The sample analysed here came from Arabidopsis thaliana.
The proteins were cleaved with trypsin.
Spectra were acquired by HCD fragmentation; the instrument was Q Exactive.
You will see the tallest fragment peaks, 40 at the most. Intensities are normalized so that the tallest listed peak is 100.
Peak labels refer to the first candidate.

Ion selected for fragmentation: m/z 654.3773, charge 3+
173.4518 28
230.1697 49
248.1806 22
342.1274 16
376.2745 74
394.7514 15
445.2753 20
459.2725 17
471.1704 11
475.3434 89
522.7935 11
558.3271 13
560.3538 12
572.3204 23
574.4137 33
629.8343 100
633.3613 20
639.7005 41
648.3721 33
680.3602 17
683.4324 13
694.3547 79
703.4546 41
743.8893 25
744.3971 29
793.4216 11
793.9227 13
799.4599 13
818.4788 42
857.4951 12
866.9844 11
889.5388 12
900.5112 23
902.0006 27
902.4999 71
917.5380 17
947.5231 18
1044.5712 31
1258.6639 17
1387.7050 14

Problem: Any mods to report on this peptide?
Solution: Yes, the peptide carries a TMT 6/10/11-plex tag on the N-terminus and a TMT 6/10/11-plex tag on K13.

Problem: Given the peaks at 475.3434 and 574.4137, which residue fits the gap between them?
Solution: Spacing 99.0703 -> valine (V), residue mass 99.0684.

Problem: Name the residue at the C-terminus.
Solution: Lysine (K)

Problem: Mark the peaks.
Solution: 376.2745 y1 +K(tmt); 475.3434 y2 +V; 574.4137 y3 +V; 703.4546 y4 +E; 818.4788 y5 +D; 947.5231 y6 +E; 1044.5712 y7 +P; 522.7935 y7²⁺; 917.5380 b6; 459.2725 b6²⁺; 572.3204 b8²⁺ +PE; 1258.6639 b9 +D; 629.8343 b9²⁺; 1387.7050 b10 +E; 694.3547 b10²⁺; 743.8893 b11²⁺ +V; 793.4216 b12²⁺ +V; 799.4599 b5-NH3; 900.5112 b6-NH3; 889.5388 a6; 648.3721 precursor-H2O³⁺; 342.1274 internal-PED; 471.1704 internal-PEDE; 230.1697 tag ion; 744.3971 b11²⁺+i; 793.9227 b12²⁺+i

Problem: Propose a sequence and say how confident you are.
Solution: (tmt)-IRPGYTPEDEVVK(tmt)
Reliability: 0.99

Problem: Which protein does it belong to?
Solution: Partner of Y14 and mago (PYM, Q9LPZ4), residues 42 to 54.

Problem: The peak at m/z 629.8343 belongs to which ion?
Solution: Ion: b9²⁺. m/z: 629.8343. Corresponds to the first 9 residues (IRPGYTPED), charge 2+.

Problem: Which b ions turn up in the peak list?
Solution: b6, b8, b9, b10, b11 and b12.

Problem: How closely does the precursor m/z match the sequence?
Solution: That is an error of +3.3 ppm, since the calculated m/z is 654.3751.